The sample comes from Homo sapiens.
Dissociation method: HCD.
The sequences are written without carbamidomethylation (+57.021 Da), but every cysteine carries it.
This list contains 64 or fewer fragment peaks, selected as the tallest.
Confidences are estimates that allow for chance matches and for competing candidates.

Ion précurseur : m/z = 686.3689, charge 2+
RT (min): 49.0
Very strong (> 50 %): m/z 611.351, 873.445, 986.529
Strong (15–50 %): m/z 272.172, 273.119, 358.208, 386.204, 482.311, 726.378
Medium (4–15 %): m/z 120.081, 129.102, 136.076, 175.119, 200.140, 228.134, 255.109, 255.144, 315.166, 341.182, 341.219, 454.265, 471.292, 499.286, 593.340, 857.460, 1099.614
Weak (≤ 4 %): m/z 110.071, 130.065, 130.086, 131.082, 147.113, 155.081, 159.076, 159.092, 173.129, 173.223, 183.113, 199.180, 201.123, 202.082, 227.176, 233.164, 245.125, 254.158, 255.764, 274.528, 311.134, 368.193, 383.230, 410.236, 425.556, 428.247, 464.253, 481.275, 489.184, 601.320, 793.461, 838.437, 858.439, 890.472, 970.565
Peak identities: 175.119: y(1), 272.172: y(2), 482.311: y(4), 611.351: y(5), 726.378: y(6), 873.445: y(7), 986.529: y(8), 1099.614: y(9), 159.076: b(2), 273.119: b(3), 386.204: b(4), 499.286: b(5), 255.144: y(2)-NH3, 593.340: y(5)-H2O, 255.109: b(3)-H2O, 368.193: b(4)-H2O, 481.275: b(5)-H2O, 131.082: a(2), 245.125: a(3), 358.208: a(4), 471.292: a(5), 199.180: int. LL-CO, 200.140: int. NL-CO, 202.082: int. SN, 227.176: int. LL, 228.134: int. NL, 315.166: int. SNL, 341.219: int. NLL, 428.247: int. SNLL, 120.081: F immonium
Putative peptide: ASNLLFDEPIPR [0.99]
Formula: C62H98N16O19; Monoisotopic mass: 1370.7194 Da; Intensity explained: 86%; Bonds covered: 9 of 11; Protein: Zinc finger protein 704 (ZNF704, Q6ZNC4); Position in protein: 172-183; Observed mass: 1370.723 Da; Order not shown by the fragments: A1-S2, P9-I10